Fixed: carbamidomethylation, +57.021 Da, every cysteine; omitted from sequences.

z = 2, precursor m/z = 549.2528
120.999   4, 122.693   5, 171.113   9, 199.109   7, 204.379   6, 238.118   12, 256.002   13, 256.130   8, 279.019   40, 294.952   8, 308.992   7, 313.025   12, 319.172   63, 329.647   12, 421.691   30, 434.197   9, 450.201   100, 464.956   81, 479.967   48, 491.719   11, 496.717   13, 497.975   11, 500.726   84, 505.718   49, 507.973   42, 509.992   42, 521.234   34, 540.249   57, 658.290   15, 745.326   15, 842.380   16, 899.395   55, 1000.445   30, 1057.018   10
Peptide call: PTGPSHSDSGR
Probability: 0.99
Other possibilities: none
Calculated mass: 1096.4897 Da
Precursor error: +1.2 ppm
Intensity explained: 59%
Bond coverage: 8 of 10
Protein: Leucine zipper putative tumor suppressor 2 (LZTS2, Q9BRK4)
Location: 265-275
Measured neutral mass: 1096.491 Da
Residues whose order the peaks leave open: S9-R11
Peak assignments:
m/z 171.113: a2
m/z 199.109: b2
m/z 238.118: b3-H2O
m/z 256.130: b3
m/z 319.172: y3
m/z 329.647: y6++
m/z 421.691: y8++
m/z 434.197: y4
m/z 450.201: y9++
m/z 491.719: y10-H2O++
m/z 500.726: y10++
m/z 521.234: y5
m/z 540.249: precursor-H2O++
m/z 658.290: y6
m/z 745.326: y7
m/z 842.380: y8
m/z 899.395: y9
m/z 1000.445: y10

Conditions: Species: Homo sapiens. Peptide fragmentation: HCD.